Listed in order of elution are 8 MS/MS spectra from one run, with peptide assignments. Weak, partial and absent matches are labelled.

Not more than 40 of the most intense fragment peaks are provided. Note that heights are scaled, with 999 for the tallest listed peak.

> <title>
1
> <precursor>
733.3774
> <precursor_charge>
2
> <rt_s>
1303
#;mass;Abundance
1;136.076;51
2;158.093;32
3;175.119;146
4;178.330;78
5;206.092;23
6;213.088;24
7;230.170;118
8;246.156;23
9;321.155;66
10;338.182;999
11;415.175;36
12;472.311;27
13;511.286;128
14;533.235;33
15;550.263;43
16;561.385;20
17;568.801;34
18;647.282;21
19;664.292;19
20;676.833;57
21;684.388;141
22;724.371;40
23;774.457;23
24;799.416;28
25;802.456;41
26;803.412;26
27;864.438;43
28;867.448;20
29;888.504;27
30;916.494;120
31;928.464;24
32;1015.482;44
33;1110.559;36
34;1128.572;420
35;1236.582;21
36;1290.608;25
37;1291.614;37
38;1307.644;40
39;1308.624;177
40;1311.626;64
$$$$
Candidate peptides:
1. ISEDK(tmt)NPDYR 99%
Mass error: -0.6 ppm | Explained intensity: 78% | Stretches of unproven order: S2-E3, P7-D8
Interpreted peaks: {"136.076": "immonium Y", "158.093": "y(1)-NH3", "175.119": "y(1)", "213.088": "int PD", "230.170": "intact tag", "321.155": "y(2)-NH3", "338.182": "y(2)", "472.311": "int K(tmt)N", "511.286": "y(6) 2+", "533.235": "y(4)-NH3", "550.263": "y(4)", "568.801": "y(7) 2+", "647.282": "y(5)-NH3", "676.833": "y(9) 2+", "684.388": "int DK(tmt)NP", "724.371": "p-H2O 2+", "774.457": "a(5)", "802.456": "b(5)", "888.504": "a(6)", "916.494": "b(6)", "1110.559": "b(8)-H2O", "1128.572": "b(8)"}

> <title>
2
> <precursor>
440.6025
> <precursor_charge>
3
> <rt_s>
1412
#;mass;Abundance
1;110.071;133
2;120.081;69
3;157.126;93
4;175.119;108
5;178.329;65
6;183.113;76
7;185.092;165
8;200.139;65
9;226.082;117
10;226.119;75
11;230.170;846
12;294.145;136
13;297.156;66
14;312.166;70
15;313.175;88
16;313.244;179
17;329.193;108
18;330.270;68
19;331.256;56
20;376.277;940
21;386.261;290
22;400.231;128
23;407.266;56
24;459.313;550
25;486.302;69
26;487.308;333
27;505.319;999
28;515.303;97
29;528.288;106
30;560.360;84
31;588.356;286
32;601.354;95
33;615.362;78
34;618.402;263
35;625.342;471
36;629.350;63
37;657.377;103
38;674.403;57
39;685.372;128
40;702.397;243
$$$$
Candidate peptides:
1. TK(tmt)ENLEK(tmt) 98%
Mass error: -0.4 ppm | Explained intensity: 60% | Stretches of unproven order: T1-K2
Interpreted peaks: {"230.170": "intact tag", "376.277": "y(1)", "459.313": "b(2)", "487.308": "y(2)-H2O", "505.319": "y(2)", "560.360": "a(3)", "588.356": "b(3)", "601.354": "int K(tmt)EN", "618.402": "y(3)", "674.403": "a(4)", "685.372": "b(4)-NH3", "702.397": "b(4)"}

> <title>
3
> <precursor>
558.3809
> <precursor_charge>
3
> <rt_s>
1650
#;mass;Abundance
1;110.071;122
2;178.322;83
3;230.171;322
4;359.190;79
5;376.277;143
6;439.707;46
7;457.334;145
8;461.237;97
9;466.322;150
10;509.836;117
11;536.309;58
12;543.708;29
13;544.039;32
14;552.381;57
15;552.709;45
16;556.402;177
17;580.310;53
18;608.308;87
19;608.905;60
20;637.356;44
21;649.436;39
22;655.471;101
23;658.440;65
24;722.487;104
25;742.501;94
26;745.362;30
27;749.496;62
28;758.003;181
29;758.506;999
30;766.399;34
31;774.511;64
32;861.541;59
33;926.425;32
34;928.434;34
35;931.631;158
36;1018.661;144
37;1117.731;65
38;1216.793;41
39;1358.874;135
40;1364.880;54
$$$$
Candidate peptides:
1. K(tmt)VVVSPTK(tmt)K(tmt) 60%
2. (tmt)-KVVVSPTK(tmt)K(tmt) 30%
These differ only in where the modification sits.
Interpreted peaks for the first candidate: {"230.171": "intact tag", "376.277": "y(1)", "457.334": "b(2)", "466.322": "y(4) 2+", "509.836": "y(5) 2+", "552.381": "p-H2O 3+", "552.709": "p-NH3 3+", "556.402": "b(3)", "608.905": "y(7) 2+", "649.436": "b(8) 2+", "655.471": "b(4)", "658.440": "y(8) 2+", "742.501": "b(5)", "931.631": "y(4)", "1018.661": "y(5)", "1117.731": "y(6)", "1216.793": "y(7)"}

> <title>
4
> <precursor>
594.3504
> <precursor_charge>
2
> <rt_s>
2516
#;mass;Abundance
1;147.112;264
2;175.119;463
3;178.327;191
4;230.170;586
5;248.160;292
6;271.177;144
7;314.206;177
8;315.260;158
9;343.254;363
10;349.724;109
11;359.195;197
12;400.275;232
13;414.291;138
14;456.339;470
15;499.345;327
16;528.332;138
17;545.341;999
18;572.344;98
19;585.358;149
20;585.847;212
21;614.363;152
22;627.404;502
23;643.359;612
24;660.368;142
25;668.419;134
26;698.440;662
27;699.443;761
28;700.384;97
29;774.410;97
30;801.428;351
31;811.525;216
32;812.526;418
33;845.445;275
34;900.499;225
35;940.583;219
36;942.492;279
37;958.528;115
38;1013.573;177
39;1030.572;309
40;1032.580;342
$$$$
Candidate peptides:
1. (tmt)-LANN(deam)GTVLR 99%
Mass error: -0.9 ppm | Explained intensity: 44% | Stretches of unproven order: none
Interpreted peaks: {"175.119": "y(1)", "230.170": "intact tag", "271.177": "y(2)-NH3", "314.206": "int TVL", "315.260": "a(1)", "343.254": "b(1)", "414.291": "b(2)", "528.332": "b(3)", "545.341": "y(5)", "643.359": "b(4)", "660.368": "y(6)", "700.384": "b(5)", "774.410": "y(7)", "801.428": "b(6)", "845.445": "y(8)", "900.499": "b(7)", "1013.573": "b(8)"}

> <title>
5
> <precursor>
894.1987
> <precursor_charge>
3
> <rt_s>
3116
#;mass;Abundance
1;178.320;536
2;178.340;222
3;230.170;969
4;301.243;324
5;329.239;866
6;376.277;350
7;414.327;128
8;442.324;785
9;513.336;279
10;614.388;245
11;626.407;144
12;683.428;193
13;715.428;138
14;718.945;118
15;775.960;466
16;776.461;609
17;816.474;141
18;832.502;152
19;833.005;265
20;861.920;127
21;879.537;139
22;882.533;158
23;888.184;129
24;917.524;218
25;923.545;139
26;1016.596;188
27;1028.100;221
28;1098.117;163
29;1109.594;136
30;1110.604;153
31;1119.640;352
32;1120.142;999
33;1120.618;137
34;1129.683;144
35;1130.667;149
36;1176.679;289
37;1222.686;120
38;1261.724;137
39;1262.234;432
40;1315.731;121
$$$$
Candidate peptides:
1. (tmt)-VIPSPFK(tmt)HADIVTTTTHK(tmt) selected as M+1 99%
Explained intensity: 68% | Stretches of unproven order: P3-S4, P5-D10
Interpreted peaks: {"230.170": "intact tag", "301.243": "a(1)", "329.239": "b(1)", "376.277": "y(1)", "414.327": "a(2)", "442.324": "b(2)", "513.336": "y(2)", "614.388": "y(3)", "626.407": "b(4)", "715.428": "y(4)", "775.960": "b(10) 2+", "776.461": "b(10) 2+ 13C", "816.474": "y(5)", "832.502": "b(11) 2+", "833.005": "b(11) 2+ 13C", "888.184": "p-NH3 3+", "917.524": "y(6)", "1016.596": "y(7)", "1119.640": "y(16) 2+", "1120.142": "y(16) 2+ 13C", "1129.683": "y(8)"}

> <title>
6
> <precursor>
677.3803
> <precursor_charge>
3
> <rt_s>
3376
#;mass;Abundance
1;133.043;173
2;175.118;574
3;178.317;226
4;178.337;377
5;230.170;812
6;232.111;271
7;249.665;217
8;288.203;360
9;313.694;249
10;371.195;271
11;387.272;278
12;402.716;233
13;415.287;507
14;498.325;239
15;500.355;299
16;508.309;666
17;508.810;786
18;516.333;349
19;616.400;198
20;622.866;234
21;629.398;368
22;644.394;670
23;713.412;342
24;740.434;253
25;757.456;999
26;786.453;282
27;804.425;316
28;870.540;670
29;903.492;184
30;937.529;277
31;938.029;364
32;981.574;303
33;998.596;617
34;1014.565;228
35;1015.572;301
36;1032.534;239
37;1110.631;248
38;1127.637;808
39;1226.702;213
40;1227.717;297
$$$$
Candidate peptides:
1. K(tmt)GTQC(cam)VEQIQELVLR 98%
Mass error: -0.1 ppm | Explained intensity: 70% | Stretches of unproven order: K1-G2
Interpreted peaks: {"133.043": "immonium C(cam)", "175.118": "y(1)", "230.170": "intact tag", "249.665": "b(3)-H2O 2+", "288.203": "y(2)", "313.694": "b(4)-H2O 2+", "371.195": "int EQI", "387.272": "y(3)", "402.716": "b(5) 2+", "415.287": "b(2)", "498.325": "b(3)-H2O", "500.355": "y(4)", "516.333": "b(3)", "616.400": "a(4)", "629.398": "y(5)", "644.394": "b(4)", "740.434": "y(6)-NH3", "757.456": "y(6)", "804.425": "b(5)", "870.540": "y(7)", "903.492": "b(6)", "981.574": "y(8)-NH3", "998.596": "y(8)", "1015.572": "p 2+", "1032.534": "b(7)", "1127.637": "y(9)", "1226.702": "y(10)"}

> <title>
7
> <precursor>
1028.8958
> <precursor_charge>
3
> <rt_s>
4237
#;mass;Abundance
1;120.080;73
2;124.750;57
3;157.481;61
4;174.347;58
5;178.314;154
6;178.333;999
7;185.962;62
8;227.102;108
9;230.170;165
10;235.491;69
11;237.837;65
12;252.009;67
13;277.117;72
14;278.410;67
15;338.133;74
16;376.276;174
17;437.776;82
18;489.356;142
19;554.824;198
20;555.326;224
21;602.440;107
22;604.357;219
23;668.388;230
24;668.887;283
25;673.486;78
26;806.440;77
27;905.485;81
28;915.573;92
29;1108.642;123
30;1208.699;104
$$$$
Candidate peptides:
1. (tmt)-K(tmt)TGEAYVQFEEPEMANQALLK(tmt) selected as M+1 99%
Explained intensity: 52% | Stretches of unproven order: K1-E4, A5-Y6, F9-E10, E11-A15, N16-Q17
Interpreted peaks: {"120.080": "immonium F", "230.170": "intact tag", "376.276": "y(1)", "437.776": "b(4) 2+", "489.356": "y(2)", "554.824": "b(6) 2+", "555.326": "b(6) 2+ 13C", "602.440": "y(3)", "604.357": "b(7) 2+", "668.388": "b(8) 2+", "668.887": "b(8) 2+ 13C", "673.486": "y(4)", "806.440": "b(10) 2+", "915.573": "y(6)", "1108.642": "b(6)"}

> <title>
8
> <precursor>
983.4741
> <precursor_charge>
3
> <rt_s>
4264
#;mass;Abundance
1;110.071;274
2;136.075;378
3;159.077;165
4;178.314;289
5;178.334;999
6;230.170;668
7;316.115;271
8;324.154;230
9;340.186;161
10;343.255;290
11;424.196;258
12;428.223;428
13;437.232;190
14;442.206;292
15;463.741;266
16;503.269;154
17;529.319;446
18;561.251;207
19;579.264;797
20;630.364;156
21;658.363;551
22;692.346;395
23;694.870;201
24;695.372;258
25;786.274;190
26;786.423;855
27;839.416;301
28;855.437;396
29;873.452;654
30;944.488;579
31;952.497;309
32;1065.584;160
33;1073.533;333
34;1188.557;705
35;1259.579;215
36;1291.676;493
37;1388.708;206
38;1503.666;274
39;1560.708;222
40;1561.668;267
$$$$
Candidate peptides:
1. (tmt)-IGEEQSAEDAEDGPPELLFIHGGHTA 99%
Mass error: -1.1 ppm | Explained intensity: 74% | Termini: one end was not made by the enzyme | Stretches of unproven order: G2-E3, A10-D12, P15-E16, G22-A26
Interpreted peaks: {"110.071": "immonium H", "159.077": "int SA", "230.170": "intact tag", "316.115": "int GEE", "324.154": "int PPE", "340.186": "int PEL", "343.255": "b(1)", "424.196": "y(5)-H2O", "442.206": "y(5)", "529.319": "b(3)", "561.251": "y(6)-H2O", "579.264": "y(6)", "630.364": "a(4)", "658.363": "b(4)", "692.346": "y(7)", "694.870": "y(13) 2+", "695.372": "y(13) 2+ 13C", "786.423": "b(5)", "839.416": "y(8)", "855.437": "b(6)-H2O", "873.452": "b(6)", "944.488": "b(7)", "952.497": "y(9)", "1065.584": "y(10)", "1073.533": "b(8)", "1188.557": "b(9)", "1291.676": "y(12)", "1503.666": "b(12)"}

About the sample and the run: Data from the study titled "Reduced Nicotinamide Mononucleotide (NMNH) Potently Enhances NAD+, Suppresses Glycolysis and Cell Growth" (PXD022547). Source species: Homo sapiens. Recorded for this sample: material: cultured cells. The digest was prepared with trypsin. Instrument and fragmentation method: Orbitrap Fusion Lumos, HCD.